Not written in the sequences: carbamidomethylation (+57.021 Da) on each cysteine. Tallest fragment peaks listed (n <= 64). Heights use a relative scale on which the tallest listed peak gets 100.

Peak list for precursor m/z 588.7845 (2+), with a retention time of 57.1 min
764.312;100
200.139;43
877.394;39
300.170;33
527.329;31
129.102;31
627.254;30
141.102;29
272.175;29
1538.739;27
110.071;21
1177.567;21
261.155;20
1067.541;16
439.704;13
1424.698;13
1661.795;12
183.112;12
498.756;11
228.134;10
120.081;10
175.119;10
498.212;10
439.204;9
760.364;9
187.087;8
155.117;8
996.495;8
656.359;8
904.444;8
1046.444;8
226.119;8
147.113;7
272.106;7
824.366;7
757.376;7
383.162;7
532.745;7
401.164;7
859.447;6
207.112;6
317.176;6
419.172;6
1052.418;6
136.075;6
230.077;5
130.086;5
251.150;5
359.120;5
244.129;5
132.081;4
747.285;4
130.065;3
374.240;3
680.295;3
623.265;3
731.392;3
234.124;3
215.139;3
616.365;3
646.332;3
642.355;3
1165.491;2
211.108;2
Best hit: LWIHECYR
Probability: 98%
Modified residues: only the fixed ones | Theoretical neutral mass: 1175.5546 Da | Precursor mass error: -0.1 ppm | Bonds covered: 5 of 7 | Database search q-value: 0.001 | Protein's organism: Drosophila melanogaster
Matched peaks: {"imm(H)": 110.071, "imm(Y)": 136.075, "y1": 175.119, "a2": 272.175, "b2": 300.170, "y6++": 439.204, "y3": 498.212, "y4": 627.254, "y5-NH3": 747.285, "y5": 764.312, "y6": 877.394, "y7-NH3": 1046.444}
Looks chimeric with: NLNDEIAHQDELINK (3+, m/z 589.30): y1 147.113, b2 228.134, y2 261.155, y3 374.240, y5 616.365, y6 731.392, y7 859.447, y9 1067.541, y12 1424.698, y13 1538.739

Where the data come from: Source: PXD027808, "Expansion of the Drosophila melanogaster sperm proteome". The sample under study is from Drosophila melanogaster. Conditions of this sample: strain: w1118; material: sperm from seminal vesicles; time: 7 days old; medium: cornmeal medium. The peptides come from proteins digested with trypsin. Acquired on Q Exactive.